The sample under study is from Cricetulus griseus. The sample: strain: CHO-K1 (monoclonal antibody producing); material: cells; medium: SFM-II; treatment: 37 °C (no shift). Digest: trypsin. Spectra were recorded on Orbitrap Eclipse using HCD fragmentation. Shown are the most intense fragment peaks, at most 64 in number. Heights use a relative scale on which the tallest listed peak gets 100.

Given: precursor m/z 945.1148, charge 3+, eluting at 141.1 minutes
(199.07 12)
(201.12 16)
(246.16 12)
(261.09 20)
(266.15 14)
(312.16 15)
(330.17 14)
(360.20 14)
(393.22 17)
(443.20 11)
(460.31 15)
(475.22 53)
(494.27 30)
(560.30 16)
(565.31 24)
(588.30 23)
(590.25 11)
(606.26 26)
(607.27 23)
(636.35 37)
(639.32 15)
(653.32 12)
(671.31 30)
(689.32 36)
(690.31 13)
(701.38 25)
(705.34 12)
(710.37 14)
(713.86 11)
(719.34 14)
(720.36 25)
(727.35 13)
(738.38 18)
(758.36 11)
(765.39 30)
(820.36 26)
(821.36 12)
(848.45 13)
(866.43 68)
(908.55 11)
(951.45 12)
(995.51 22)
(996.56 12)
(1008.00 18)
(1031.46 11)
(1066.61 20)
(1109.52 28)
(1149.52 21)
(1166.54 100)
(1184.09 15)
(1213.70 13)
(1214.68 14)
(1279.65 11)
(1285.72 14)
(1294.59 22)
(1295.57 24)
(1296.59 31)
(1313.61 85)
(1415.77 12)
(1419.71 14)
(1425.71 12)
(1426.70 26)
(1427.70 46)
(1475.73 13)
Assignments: y2 +AR (246.16), y3 +F (393.22), y4 +T (494.27), y5 +A (565.31), y6 +A (636.35), y7 +E (765.39), y8 +T (866.43), y10 +NE (1109.52), y11 +G (1166.54), y12 +F (1313.61), y13 +L (1426.70), b3 +ESL (330.17), b5 +ME (590.25), b6 +V (689.32), b7 +M (820.36), b11 (1294.59), y11-NH3 (1149.52), y12-NH3 (1296.59), y13-NH3++ (705.34), b2-H2O (199.07), b3-H2O (312.16), b4-H2O (443.20), b6-H2O (671.31), int SL (201.12), int ME (261.09), int PYVD (475.22), int PYVDI (588.30)
Hits: {"ESLMEVMPYVDILFGNETEAATFAR": "99%"}
Modifications: none
Chemical formula: C126H193N29O41S2
Monoisotopic mass: 2832.3350 Da
Mass error: -4.4 ppm
Backbone bonds with an ion: 16 of 24
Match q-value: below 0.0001
Species: Cricetulus griseus